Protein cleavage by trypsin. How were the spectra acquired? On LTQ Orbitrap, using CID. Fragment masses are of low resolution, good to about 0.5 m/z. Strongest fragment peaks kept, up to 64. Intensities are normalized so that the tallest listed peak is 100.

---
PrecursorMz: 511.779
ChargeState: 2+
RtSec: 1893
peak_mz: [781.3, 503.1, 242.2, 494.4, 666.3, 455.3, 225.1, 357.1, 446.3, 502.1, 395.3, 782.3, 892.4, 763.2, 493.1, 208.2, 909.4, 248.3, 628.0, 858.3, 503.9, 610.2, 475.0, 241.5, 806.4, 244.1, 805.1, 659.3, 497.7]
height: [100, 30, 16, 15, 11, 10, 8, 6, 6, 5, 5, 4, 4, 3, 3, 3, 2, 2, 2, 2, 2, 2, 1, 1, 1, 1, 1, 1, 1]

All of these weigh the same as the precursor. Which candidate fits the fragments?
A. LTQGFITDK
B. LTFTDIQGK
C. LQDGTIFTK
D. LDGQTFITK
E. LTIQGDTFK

C
Count the b and y ions that match: 2 for A, 2 for B, 9 for C, 3 for D and 4 for E.

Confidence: almost certain
Fragment assignments:
b(2)-NH3: 225.1
b(2): 242.2
b(3): 357.1
y(3): 395.3
y(8)-H2O(2+): 446.3
y(8)(2+): 455.3
prec-H2O(2+): 503.1
y(6): 666.3
y(7)-H2O: 763.2
y(7): 781.3
y(7) isotope: 782.3
y(8)-NH3: 892.4
y(8): 909.4